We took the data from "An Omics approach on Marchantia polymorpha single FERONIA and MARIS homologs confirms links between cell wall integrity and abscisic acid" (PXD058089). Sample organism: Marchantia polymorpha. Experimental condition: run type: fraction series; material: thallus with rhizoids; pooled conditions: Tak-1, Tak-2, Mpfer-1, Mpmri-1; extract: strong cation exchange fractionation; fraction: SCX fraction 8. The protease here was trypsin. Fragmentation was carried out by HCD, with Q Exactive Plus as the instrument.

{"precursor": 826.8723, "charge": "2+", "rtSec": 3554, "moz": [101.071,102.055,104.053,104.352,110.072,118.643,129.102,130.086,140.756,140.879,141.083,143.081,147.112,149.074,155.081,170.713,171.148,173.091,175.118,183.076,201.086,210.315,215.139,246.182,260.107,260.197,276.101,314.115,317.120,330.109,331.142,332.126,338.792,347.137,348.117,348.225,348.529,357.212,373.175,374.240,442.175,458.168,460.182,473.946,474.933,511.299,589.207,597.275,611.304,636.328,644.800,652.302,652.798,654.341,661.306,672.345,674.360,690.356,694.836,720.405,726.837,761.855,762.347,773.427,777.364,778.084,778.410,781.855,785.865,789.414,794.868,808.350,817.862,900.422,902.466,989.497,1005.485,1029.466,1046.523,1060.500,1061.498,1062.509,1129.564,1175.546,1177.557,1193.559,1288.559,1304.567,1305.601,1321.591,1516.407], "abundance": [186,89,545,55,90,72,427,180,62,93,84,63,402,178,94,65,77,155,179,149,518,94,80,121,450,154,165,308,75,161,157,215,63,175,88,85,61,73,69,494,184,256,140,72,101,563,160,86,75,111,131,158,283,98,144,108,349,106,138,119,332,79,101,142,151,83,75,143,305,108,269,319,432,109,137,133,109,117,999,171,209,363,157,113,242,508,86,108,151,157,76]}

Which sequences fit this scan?
EAMQM(ox)GSEVYHNLK [almost certain]

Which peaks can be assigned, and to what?
imm(Q) at 101.071, a(1) at 102.055, imm(M) at 104.053, imm(H) at 110.072, y(1)-H2O at 129.102, y(1)-NH3 at 130.086, y(1) at 147.112, a(2) at 173.091, b(2)-H2O at 183.076, b(2) at 201.086, internal-MQ at 260.107, y(2) at 260.197, internal-QM(ox) at 276.101, b(3)-H2O at 314.115, internal-AMQ at 331.142, b(3) at 332.126, y(3)-NH3 at 357.212, y(3) at 374.240, b(4)-H2O at 442.175, b(4) at 460.182, y(4) at 511.299, b(5)-H2O at 589.207, y(10)²⁺ at 597.275, y(11)-H2O²⁺ at 652.302, y(11)-NH3²⁺ at 652.798, y(11)²⁺ at 661.306, y(5) at 674.360, y(12)-CH4SO²⁺ at 694.836, y(12)²⁺ at 726.837, y(13)²⁺ at 762.347, y(6) at 773.427, precursor-CH4SO²⁺ at 794.868, precursor-H2O²⁺ at 817.862, y(7) at 902.466, y(8) at 989.497, y(9) at 1046.523, y(10)-CH4SO at 1129.564, y(10)-H2O at 1175.546, y(10) at 1193.559

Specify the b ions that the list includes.
b2, b3 and b4.